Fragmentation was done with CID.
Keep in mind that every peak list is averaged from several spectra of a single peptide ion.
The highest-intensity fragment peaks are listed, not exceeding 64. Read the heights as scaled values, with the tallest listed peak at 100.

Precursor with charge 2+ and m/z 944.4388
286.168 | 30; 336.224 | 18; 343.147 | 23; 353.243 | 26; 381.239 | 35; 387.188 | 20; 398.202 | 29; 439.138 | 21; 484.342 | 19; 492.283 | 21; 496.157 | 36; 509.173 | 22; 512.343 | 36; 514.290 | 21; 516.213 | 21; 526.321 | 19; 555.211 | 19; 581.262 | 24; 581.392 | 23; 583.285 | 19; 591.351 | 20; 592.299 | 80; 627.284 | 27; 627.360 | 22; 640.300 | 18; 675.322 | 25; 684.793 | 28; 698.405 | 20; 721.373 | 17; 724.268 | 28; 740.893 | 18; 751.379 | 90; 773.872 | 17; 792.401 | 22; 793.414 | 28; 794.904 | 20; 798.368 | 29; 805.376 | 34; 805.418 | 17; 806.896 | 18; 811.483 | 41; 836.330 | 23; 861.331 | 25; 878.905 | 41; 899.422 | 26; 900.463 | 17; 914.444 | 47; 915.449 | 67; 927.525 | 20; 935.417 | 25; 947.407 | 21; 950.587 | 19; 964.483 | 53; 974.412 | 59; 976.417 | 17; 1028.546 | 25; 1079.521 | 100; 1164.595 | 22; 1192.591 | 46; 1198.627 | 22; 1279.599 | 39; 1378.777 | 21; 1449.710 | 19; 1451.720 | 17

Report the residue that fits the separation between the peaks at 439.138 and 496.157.
Spacing 57.019 -> glycine (G), residue mass 57.021.

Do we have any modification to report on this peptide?
Reportable modification: yes; carbamidomethylation on C3 and carbamidomethylation on C10.

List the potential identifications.
#1 MFC(+57.02)GLDHIYC(+57.02)VFLGR	0.99

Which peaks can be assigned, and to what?
* 751.379 = y6
* 974.412 = b8
* 914.444 = y7
* 878.905 = y14(2+)
* 1279.599 = y10
* 496.157 = b4
* 805.376 = y13(2+)
* 724.268 = b6
* 935.417 = precursor-18(2+)
* 861.331 = b7
* 1164.595 = y9
* 492.283 = y4
* 439.138 = b3
* 591.351 = y5
* 1449.710 = y12
* 640.300 = y10(2+)

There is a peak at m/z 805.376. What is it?
The peak at m/z 805.376 comes from y13(2+), that is, the last 13 residues (CGLDHIYCVFLGR), charge 2+.

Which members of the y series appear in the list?
y4, y5, y6, y7, y9, y10, y12, y13 and y14.

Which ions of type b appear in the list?
b3, b4, b6, b7 and b8.